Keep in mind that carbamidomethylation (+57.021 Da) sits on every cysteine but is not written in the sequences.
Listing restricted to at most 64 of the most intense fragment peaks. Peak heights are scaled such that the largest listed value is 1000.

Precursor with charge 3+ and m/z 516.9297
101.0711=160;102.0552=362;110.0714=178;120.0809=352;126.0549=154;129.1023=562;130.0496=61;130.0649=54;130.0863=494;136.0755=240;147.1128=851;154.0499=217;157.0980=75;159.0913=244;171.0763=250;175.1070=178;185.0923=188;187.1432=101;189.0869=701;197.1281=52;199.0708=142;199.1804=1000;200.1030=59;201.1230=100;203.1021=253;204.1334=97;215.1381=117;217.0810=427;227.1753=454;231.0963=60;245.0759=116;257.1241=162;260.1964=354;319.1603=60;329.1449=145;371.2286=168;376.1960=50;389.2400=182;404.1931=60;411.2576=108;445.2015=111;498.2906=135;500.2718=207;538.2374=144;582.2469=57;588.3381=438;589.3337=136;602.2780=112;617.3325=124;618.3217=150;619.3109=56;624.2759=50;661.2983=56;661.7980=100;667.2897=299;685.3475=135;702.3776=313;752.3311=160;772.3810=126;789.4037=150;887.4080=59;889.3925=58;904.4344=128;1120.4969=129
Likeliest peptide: ILTTSEDSNAQEIK, probability 0.99
Modifications: none; Molecular formula: C64H109N17O27; Mass error: -0.4 ppm; Bond coverage: 9 of 13; Organism: Homo sapiens; Observed mass: 1547.767 Da; Residues the ladder does not order: S5-E6, A10-Q11
Interpreted peaks:
101.0711: imm Q
102.0552: imm E
129.1023: y(1)-H2O+
130.0863: y(1)-NH3+
147.1128: y(1)+
171.0763: int(TS-H2O)
175.1070: int(TT-CO)
185.0923: int(TT-H2O)
187.1432: int(LT-CO)
189.0869: int(TS)
197.1281: int(LT-H2O)
199.0708: int(SE-H2O)
199.1804: a(2)+
200.1030: int(AQ)
203.1021: int(TT)
215.1381: int(LT)
217.0810: int(SE)
227.1753: b(2)+
245.0759: int(ED)
260.1964: y(2)+
329.1449: int(AQE)
371.2286: y(3)-H2O+
389.2400: y(3)+
411.2576: b(4)-H2O+
498.2906: b(5)-H2O+
500.2718: y(4)-NH3+
588.3381: y(5)+
602.2780: y(11)-H2O++
661.7980: y(12)++
685.3475: y(6)-NH3+
702.3776: y(6)+
772.3810: y(7)-NH3+
789.4037: y(7)+
887.4080: y(8)-NH3+
904.4344: y(8)+
1120.4969: y(10)+

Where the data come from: This one is from Homo sapiens. Enzyme used for proteolysis: trypsin. Fragmentation | HCD.